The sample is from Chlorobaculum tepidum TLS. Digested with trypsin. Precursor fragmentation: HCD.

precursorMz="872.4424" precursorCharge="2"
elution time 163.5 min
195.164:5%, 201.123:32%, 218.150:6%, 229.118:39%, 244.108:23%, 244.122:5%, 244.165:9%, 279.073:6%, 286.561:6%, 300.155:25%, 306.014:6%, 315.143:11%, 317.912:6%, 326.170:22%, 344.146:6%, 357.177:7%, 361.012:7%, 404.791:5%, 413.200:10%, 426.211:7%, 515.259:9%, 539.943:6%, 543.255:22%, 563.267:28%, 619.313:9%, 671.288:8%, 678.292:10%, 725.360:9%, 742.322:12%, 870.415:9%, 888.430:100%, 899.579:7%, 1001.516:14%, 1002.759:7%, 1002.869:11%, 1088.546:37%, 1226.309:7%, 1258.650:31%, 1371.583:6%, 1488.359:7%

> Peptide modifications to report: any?
The answer is no.

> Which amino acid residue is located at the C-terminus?
K, lysine.

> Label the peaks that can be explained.
y2 +AK (218.150) | y5 +SEE (563.267) | y6 +D (678.292) | y8 +PL (888.430) | y9 +L (1001.516) | y10 +S (1088.546) | y12 +GI (1258.650) | b2 +DL (229.118) | b3 +A (300.155) | b5 +WG (543.255) | y8-H2O (870.415) | b7-H2O (725.360) | a2 (201.123) | a5 (515.259) | WG internal (244.108) | AWG internal (315.143) | PLD internal (326.170) | PLDS internal (413.200) | PLDSEE internal (671.288)

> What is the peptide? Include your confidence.
DLAWGISLPLDSEEAK
Posterior probability: 0.99

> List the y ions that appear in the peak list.
y2, y5, y6, y8, y9, y10 and y12.